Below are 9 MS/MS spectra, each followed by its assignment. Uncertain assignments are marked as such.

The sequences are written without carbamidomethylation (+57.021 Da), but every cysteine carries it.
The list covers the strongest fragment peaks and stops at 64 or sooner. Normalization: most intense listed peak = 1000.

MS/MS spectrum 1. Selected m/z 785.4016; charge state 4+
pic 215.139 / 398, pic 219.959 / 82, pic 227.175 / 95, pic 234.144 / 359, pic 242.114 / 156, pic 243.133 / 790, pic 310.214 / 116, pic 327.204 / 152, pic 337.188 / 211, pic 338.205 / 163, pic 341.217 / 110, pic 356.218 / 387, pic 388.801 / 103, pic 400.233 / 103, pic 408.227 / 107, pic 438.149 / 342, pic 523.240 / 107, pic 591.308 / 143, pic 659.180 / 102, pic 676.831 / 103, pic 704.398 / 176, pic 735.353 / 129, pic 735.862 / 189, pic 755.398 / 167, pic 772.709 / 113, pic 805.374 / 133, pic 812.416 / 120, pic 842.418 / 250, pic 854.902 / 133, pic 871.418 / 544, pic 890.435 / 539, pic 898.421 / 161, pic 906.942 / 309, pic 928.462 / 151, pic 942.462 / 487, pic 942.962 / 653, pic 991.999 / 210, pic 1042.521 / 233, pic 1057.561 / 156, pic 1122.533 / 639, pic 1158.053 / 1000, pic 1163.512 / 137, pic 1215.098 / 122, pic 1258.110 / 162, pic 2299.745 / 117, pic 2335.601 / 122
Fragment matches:
m/z 755.398: y6+
m/z 735.353: y12++
m/z 842.418: y14++
m/z 906.942: y15++
m/z 942.462: y16++
m/z 991.999: y17++
m/z 1042.521: y18++
m/z 1122.533: y19++
m/z 1158.053: y20++
m/z 1258.110: y22++
m/z 871.418: y23+++
m/z 890.435: y24+++
m/z 243.133: b2+
m/z 356.218: b3+
m/z 898.421: y15-NH3++
m/z 338.205: b3-H2O+
m/z 215.139: a2+
m/z 227.175: int(LL)
m/z 242.114: int(GPS)
m/z 523.240: int(NRDH)
m/z 735.862: y12++ M+1
m/z 942.962: y16++ M+1
Candidate peptides:
1. ELLLGPSIACTVAELTSQNNRDHCALVR via the M+1 peak - confident, 99%
Intensity explained: 69%

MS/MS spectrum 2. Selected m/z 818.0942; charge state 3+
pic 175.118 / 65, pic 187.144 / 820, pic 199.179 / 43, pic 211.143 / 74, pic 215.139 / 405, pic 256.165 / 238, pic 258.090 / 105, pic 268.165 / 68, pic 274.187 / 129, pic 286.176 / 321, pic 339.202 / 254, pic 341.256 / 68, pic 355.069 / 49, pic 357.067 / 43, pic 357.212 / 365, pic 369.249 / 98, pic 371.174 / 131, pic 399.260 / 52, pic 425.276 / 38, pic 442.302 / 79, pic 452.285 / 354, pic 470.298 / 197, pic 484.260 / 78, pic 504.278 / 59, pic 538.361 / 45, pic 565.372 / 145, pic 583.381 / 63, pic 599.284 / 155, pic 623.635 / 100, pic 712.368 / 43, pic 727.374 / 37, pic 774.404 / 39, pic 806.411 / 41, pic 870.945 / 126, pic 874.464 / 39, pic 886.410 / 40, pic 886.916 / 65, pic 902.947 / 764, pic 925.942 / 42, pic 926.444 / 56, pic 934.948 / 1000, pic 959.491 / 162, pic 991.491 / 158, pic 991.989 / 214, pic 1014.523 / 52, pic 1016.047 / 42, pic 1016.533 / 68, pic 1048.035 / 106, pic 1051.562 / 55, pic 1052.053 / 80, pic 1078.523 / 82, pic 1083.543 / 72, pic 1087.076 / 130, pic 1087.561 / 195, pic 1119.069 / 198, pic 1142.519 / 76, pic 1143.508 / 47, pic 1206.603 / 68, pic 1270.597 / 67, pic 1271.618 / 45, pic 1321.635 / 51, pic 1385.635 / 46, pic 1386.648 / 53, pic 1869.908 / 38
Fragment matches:
m/z 175.118: y1+
m/z 274.187: y2+
m/z 504.278: y4+
m/z 1142.519: y10+
m/z 1270.597: y11+
m/z 1385.635: y12+
m/z 806.411: y14++
m/z 886.410: y15++
m/z 934.948: y16++
m/z 991.491: y17++
m/z 1048.035: y18++
m/z 1083.543: y19++
m/z 1119.069: y20++
m/z 215.139: b2+
m/z 286.176: b3+
m/z 357.212: b4+
m/z 470.298: b5+
m/z 583.381: b6+
m/z 774.404: y7-NH3+
m/z 874.464: y8-CH4SO+
m/z 1078.523: y10-CH4SO+
m/z 1206.603: y11-CH4SO+
m/z 1321.635: y12-CH4SO+
m/z 902.947: y16-CH4SO++
m/z 925.942: y16-H2O++
m/z 926.444: y16-NH3++
m/z 959.491: y17-CH4SO++
m/z 1051.562: y19-CH4SO++
m/z 1087.076: y20-CH4SO++
m/z 268.165: b3-H2O+
m/z 339.202: b4-H2O+
m/z 452.285: b5-H2O+
m/z 565.372: b6-H2O+
m/z 187.144: a2+
m/z 442.302: a5+
m/z 211.143: int(LP)
m/z 256.165: int(IAA)
m/z 258.090: int(PC)
m/z 369.249: int(IAAL)
m/z 371.174: int(LPC)
m/z 484.260: int(LLPC)
m/z 599.284: int(PCLLD)
m/z 727.374: int(PCLLDK)
m/z 886.916: y15++ M+1
m/z 991.989: y17++ M+1
m/z 1052.053: y19-CH4SO++ M+1
m/z 1087.561: y20-CH4SO++ M+1
m/z 1143.508: y10+ M+1
m/z 1271.618: y11+ M+1
m/z 1386.648: y12+ M+1
Candidate peptides:
1. TIAALLPCLLDKGM(+15.99)M(+15.99)STVTEVR via the M+1 peak - confident, 99%
Intensity explained: 91%

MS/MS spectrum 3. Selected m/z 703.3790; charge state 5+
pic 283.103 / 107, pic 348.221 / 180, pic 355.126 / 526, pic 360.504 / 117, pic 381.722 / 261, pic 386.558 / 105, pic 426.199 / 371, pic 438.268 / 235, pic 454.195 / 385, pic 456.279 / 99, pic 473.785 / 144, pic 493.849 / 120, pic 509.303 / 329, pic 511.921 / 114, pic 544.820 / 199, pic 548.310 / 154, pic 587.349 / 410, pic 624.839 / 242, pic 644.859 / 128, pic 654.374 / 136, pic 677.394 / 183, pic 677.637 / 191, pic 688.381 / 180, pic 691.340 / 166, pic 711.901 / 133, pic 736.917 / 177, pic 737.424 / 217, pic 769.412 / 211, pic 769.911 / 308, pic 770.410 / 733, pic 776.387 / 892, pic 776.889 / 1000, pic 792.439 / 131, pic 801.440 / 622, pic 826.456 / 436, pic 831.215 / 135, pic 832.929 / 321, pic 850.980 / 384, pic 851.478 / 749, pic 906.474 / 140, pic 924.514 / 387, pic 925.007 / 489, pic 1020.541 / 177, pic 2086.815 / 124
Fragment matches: no ion series assigned
Candidate peptides: unknown

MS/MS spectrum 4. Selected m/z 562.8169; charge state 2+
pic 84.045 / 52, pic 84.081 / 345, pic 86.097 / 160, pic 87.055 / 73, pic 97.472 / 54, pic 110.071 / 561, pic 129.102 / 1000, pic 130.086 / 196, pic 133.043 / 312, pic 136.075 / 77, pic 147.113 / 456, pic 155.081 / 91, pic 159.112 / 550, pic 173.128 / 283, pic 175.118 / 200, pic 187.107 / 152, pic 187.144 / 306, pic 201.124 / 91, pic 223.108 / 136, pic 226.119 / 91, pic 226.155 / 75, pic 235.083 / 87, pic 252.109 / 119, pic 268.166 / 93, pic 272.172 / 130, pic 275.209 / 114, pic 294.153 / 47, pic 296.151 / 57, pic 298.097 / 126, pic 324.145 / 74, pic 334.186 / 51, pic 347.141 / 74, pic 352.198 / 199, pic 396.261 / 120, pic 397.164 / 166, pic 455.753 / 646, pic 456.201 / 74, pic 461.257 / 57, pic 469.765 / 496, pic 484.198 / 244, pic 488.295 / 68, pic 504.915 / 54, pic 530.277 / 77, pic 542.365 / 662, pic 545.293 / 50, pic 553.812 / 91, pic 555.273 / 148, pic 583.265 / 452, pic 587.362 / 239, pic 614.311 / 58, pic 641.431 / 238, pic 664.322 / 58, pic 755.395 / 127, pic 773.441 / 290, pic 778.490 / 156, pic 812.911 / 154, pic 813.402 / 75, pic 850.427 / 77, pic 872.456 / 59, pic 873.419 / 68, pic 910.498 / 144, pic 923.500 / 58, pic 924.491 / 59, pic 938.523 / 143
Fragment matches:
m/z 147.113: y1+
m/z 275.209: y2+
m/z 542.365: y5+
m/z 641.431: y6+
m/z 778.490: y7+
m/z 938.523: y8+
m/z 469.765: y8++
m/z 187.107: b2+
m/z 347.141: b3+
m/z 484.198: b4+
m/z 583.265: b5+
m/z 850.427: b8+
m/z 129.102: y1-H2O+
m/z 130.086: y1-NH3+
m/z 461.257: y8-NH3++
m/z 159.112: a2+
m/z 456.201: a4+
m/z 555.273: a5+
m/z 553.812: parent-H2O++
m/z 155.081: int(PG)
m/z 268.166: int(PGL)
m/z 298.097: int(CH)
m/z 334.186: int(HVP)
m/z 396.261: int(PGLK)
m/z 397.164: int(VCH)
m/z 84.081: immonium K-NH3
m/z 86.097: immonium L/I
m/z 110.071: immonium H
m/z 133.043: immonium C(cam)
Candidate peptides:
1. SVCHVPGLKK - confident, 99%
Intensity explained: 63%

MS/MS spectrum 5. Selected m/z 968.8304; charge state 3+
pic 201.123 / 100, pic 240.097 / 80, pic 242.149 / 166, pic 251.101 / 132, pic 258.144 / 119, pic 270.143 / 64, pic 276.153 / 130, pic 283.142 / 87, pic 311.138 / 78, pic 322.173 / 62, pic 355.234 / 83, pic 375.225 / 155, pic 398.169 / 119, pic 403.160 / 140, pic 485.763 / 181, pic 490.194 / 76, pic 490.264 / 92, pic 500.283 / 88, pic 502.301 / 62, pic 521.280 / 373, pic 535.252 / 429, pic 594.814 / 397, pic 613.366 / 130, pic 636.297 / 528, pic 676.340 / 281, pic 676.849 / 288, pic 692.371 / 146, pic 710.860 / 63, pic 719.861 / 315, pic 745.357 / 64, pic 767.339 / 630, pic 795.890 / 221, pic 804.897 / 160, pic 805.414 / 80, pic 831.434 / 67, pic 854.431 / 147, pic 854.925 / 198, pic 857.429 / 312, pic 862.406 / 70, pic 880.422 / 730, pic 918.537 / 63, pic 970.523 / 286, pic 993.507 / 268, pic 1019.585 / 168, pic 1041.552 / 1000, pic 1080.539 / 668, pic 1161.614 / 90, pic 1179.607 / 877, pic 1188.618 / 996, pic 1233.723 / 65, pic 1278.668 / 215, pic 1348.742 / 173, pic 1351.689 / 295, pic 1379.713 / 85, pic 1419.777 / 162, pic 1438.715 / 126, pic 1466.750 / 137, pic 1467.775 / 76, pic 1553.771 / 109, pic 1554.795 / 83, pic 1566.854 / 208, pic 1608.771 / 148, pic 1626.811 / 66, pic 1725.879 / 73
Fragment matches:
m/z 276.153: y2+
m/z 375.225: y3+
m/z 535.252: y4+
m/z 636.297: y5+
m/z 767.339: y6+
m/z 880.422: y7+
m/z 993.507: y8+
m/z 1080.539: y9+
m/z 1179.607: y10+
m/z 1278.668: y11+
m/z 1379.713: y12+
m/z 1466.750: y13+
m/z 1553.771: y14+
m/z 500.283: b4+
m/z 613.366: b5+
m/z 857.429: b7+
m/z 970.523: b8+
m/z 485.763: b8++
m/z 1041.552: b9+
m/z 521.280: b9++
m/z 1188.618: b10+
m/z 594.814: b10++
m/z 1351.689: b11+
m/z 676.340: b11++
m/z 1438.715: b12+
m/z 719.861: b12++
m/z 1626.811: b14+
m/z 1725.879: b15+
m/z 258.144: y2-H2O+
m/z 862.406: y7-H2O+
m/z 710.860: b12-H2O++
m/z 1608.771: b14-H2O+
m/z 804.897: b14-H2O++
m/z 854.431: b15-H2O++
m/z 854.925: b15-NH3++
m/z 201.123: int(TV)
m/z 251.101: int(YS)
m/z 283.142: int(FY-CO)
m/z 311.138: int(FY)
m/z 398.169: int(FYS)
m/z 490.194: int(TCVE)
m/z 676.849: b11++ M+1
m/z 1467.775: y13+ M+1
m/z 1554.795: y14+ M+1
Candidate peptides:
1. RTEIIEDLAFYSSTVVSLLMTCVEK - confident, 99%
Intensity explained: 84%

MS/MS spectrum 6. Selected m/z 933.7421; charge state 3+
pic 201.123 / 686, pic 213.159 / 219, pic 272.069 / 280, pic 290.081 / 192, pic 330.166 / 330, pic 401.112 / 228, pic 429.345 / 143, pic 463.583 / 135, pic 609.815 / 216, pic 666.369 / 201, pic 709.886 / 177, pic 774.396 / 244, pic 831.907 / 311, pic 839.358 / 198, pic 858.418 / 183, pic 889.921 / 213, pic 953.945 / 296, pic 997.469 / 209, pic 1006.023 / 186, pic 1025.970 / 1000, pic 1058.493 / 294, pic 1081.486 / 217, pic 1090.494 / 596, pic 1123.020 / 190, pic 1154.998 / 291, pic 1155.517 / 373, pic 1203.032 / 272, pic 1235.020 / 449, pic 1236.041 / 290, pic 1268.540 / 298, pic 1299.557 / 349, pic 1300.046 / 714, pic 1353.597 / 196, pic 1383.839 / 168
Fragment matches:
m/z 609.815: y10++
m/z 666.369: y11++
m/z 709.886: y12++
m/z 774.396: y13++
m/z 831.907: y14++
m/z 953.945: y16++
m/z 997.469: y17++
m/z 1025.970: y18++
m/z 1090.494: y19++
m/z 1154.998: y20++
m/z 1235.020: y21++
m/z 1299.557: y22++
m/z 201.123: b2+
m/z 330.166: b3+
m/z 1058.493: y19-CH4SO++
m/z 1081.486: y19-H2O++
m/z 1123.020: y20-CH4SO++
m/z 1203.032: y21-CH4SO++
m/z 272.069: int(EC-H2O)
m/z 290.081: int(EC)
m/z 1155.517: y20++ M+1
m/z 1300.046: y22++ M+1
Candidate peptides:
1. TVECEEGSEDDESLREM(+15.99)VELAAQR via the M+1 peak - confident, 99%
Intensity explained: 76%

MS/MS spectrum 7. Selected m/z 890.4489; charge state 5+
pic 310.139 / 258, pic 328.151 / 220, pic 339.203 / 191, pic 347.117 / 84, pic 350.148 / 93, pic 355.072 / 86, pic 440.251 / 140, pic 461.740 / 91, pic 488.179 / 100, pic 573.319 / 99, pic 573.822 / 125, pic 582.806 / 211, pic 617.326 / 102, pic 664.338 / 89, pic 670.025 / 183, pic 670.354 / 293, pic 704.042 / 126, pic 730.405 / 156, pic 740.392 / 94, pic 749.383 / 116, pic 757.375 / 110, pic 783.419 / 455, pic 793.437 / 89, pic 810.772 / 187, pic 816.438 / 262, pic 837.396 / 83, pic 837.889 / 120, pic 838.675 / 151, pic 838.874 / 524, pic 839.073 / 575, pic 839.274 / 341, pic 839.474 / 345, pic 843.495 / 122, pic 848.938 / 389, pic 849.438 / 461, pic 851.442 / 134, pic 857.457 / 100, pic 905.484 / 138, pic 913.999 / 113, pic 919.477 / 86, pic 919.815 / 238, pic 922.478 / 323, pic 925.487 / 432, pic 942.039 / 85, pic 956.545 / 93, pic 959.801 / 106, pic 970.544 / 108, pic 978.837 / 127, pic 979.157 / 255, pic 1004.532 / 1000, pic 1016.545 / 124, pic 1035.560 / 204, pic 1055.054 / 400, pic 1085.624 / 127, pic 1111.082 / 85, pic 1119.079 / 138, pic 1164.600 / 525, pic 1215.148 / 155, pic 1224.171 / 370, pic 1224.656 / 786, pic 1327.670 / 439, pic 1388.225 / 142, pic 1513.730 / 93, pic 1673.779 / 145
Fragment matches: no ion series assigned
Candidate peptides: unidentified

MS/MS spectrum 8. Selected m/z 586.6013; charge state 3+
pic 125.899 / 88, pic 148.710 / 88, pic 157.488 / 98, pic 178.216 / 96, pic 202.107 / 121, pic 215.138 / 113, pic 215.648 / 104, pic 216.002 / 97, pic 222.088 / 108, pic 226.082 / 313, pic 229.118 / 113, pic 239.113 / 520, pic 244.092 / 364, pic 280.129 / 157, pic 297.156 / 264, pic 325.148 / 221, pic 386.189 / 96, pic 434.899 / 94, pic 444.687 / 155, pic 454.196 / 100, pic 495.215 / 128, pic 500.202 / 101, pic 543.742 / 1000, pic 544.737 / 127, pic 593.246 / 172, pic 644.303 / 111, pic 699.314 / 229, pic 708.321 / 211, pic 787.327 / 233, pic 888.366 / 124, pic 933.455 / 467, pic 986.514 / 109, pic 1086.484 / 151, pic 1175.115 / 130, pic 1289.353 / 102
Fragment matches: no ion series assigned
Candidate peptides: unknown

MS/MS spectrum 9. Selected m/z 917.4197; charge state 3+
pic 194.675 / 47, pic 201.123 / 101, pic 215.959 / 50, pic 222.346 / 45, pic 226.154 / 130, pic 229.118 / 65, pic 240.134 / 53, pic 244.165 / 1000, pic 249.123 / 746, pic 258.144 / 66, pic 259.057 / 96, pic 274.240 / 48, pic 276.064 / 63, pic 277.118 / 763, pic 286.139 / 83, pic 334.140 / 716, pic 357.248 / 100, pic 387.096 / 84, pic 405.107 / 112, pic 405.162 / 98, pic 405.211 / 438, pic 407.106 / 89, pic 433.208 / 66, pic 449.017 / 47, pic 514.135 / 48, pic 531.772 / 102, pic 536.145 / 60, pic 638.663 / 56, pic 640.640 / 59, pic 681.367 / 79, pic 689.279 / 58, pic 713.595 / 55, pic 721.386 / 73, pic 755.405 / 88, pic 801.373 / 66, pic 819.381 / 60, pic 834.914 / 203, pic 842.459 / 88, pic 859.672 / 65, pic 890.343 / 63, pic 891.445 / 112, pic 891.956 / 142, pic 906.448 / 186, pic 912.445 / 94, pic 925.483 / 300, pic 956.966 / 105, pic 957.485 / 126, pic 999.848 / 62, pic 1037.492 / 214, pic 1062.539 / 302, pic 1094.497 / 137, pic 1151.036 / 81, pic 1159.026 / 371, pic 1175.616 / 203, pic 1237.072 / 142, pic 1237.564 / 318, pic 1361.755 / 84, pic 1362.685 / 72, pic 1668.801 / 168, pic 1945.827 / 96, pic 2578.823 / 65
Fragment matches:
m/z 244.165: y2+
m/z 357.248: y3+
m/z 721.386: y6+
m/z 925.483: y8+
m/z 1062.539: y9+
m/z 531.772: y9++
m/z 1175.616: y10+
m/z 681.367: y12++
m/z 1668.801: y14+
m/z 834.914: y14++
m/z 891.445: y15++
m/z 956.966: y16++
m/z 1094.497: y18++
m/z 1159.026: y19++
m/z 1237.072: y21++
m/z 277.118: b2+
m/z 334.140: b3+
m/z 433.208: b4+
m/z 226.154: y2-H2O+
m/z 249.123: a2+
m/z 405.211: a4+
m/z 201.123: int(SL)
m/z 229.118: int(VE)
m/z 276.064: int(DC)
m/z 286.139: int(EGV)
m/z 387.096: int(EDC-H2O)
m/z 405.107: int(EDC)
m/z 405.162: int(CMI)
m/z 407.106: int(DCM)
m/z 536.145: int(EDCM)
m/z 891.956: y15++ M+1
m/z 1237.564: y21++ M+1
Candidate peptides:
1. FEGVEDCMICFSVIHGFNYSLPK via the M+1 peak - confident, 99%
Intensity explained: 77%

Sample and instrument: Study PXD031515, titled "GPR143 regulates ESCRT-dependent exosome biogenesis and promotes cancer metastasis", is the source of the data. Sample organism: Homo sapiens. The peptides were measured on Q Exactive.